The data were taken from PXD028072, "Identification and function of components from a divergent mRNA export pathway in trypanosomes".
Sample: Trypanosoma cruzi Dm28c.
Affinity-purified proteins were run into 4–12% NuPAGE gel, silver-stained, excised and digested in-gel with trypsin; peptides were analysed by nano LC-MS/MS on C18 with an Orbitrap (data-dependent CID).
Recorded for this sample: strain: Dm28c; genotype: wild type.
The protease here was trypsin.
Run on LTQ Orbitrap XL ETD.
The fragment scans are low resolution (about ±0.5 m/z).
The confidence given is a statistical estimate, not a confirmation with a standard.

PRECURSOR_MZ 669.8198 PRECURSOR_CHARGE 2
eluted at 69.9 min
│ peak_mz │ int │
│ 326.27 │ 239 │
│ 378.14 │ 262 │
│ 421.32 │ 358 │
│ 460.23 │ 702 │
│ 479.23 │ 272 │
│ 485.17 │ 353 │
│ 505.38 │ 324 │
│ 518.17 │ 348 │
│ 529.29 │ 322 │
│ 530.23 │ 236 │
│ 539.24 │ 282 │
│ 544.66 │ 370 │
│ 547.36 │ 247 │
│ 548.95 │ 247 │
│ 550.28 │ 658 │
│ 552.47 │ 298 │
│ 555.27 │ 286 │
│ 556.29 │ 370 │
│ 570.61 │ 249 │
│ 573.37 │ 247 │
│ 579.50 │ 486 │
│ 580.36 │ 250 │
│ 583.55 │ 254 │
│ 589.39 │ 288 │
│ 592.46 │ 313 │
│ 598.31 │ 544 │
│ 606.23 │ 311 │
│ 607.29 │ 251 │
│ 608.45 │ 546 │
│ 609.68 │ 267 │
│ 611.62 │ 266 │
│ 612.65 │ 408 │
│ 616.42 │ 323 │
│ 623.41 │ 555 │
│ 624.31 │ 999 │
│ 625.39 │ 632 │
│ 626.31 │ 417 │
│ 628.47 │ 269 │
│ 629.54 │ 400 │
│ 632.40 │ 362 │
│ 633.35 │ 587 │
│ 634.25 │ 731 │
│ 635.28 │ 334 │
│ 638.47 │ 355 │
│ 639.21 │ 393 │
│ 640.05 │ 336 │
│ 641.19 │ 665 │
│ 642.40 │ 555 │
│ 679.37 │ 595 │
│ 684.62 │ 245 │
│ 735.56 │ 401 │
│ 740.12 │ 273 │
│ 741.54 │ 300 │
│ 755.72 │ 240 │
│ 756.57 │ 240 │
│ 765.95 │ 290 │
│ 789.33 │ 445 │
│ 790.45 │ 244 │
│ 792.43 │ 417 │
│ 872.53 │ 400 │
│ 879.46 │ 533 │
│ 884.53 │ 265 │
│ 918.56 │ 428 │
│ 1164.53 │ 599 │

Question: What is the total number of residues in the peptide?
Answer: 11 residues long.

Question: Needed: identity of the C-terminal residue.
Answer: Arginine [R].

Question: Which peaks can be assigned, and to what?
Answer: 421.32 y3 +FVR, 550.28 y4 +E, 679.37 y5 +E, 792.43 y6 +L, 879.46 y7 +S, 460.23 b4, 547.36 b5 +S, 789.33 b7 +LE, 1164.53 b10 +EFV, 790.45 b7 isotope

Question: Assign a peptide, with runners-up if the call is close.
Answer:
  [Gln->pyro-Glu]-QSNFSLEEFVR (prob. 99%)